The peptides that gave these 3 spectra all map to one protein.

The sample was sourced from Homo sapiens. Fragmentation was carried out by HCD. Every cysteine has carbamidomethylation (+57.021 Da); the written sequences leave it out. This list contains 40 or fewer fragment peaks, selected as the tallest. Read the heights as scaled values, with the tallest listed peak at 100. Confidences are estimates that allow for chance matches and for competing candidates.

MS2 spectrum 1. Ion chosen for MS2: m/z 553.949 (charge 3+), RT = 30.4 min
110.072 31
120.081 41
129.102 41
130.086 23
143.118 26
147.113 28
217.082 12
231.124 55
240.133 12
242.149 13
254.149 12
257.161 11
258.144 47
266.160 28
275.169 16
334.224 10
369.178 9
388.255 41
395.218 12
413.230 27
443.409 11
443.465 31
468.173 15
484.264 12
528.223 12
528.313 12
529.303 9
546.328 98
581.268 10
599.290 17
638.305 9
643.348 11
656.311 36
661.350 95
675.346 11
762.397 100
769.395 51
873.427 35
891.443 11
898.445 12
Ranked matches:
  KHFADGLETDGTLQK	high
What each peak is: 110.07 [Imm-H], 120.08 [Imm-F], 129.10 [y1-H2O], 130.09 [y1-NH3], 147.11 [y1], 217.08 [TD internal], 242.15 [LQ internal], 257.16 [y2-H2O], 258.14 [y2-NH3], 266.16 [b2], 275.17 [y2], 388.26 [y3], 395.22 [b3-H2O], 413.23 [b3], 484.26 [b4], 528.31 [y5-H2O], 529.30 [y5-NH3], 546.33 [y5], 599.29 [b5], 638.31 [b6-H2O], 643.35 [y6-H2O], 656.31 [b6], 661.35 [y6], 762.40 [y7], 769.40 [b7], 873.43 [y8-H2O], 891.44 [y8], 898.45 [b8]

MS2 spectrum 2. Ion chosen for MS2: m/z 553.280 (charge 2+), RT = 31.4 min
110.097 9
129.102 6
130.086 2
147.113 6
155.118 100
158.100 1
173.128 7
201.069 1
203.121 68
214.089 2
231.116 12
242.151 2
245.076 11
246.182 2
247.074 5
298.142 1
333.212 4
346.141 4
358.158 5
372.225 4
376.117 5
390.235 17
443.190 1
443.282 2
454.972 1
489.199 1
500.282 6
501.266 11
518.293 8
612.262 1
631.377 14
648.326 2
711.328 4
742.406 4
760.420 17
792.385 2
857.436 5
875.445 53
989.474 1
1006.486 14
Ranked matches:
  VMDELQGSVK	high
What each peak is: 129.10 [y1-H2O], 130.09 [y1-NH3], 147.11 [y1], 203.12 [a2], 231.12 [b2], 242.15 [LQ internal], 245.08 [DE internal], 246.18 [y2], 247.07 [MD internal], 333.21 [y3], 346.14 [b3], 358.16 [DEL internal], 372.23 [y4-H2O], 376.12 [MDE internal], 390.24 [y4], 489.20 [MDEL internal], 500.28 [y5-H2O], 501.27 [y5-NH3], 518.29 [y5], 631.38 [y6], 742.41 [y7-H2O], 760.42 [y7], 857.44 [y8-H2O], 875.45 [y8], 1006.49 [y9]

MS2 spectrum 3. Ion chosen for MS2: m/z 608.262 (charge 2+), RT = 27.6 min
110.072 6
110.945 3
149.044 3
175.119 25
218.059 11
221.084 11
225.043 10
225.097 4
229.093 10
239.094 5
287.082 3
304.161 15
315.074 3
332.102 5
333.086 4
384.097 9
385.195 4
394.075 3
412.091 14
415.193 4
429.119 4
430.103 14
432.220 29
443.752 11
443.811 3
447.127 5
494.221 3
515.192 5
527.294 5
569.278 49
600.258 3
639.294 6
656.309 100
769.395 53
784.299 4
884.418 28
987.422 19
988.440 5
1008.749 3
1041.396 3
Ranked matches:
  GNCDLSHQER	high
What each peak is: 110.07 [Imm-H], 175.12 [y1], 225.10 [SH internal], 304.16 [y2], 315.07 [b3-NH3], 332.10 [b3], 385.20 [y6(2+)], 415.19 [y3-NH3], 429.12 [b4-H2O], 430.10 [b4-NH3], 432.22 [y3], 447.13 [b4], 569.28 [y4], 656.31 [y5], 769.40 [y6], 784.30 [b7], 884.42 [y7], 1041.40 [b9]

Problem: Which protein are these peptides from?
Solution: Kinetochore-associated protein DSN1 homolog (DSN1, Q9H410).

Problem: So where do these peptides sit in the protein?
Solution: GNCDLSHQER (63-72), KHFADGLETDGTLQK (176-190), VMDELQGSVK (291-300).

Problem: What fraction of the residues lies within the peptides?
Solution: Coverage = 35/356 residues = 10%.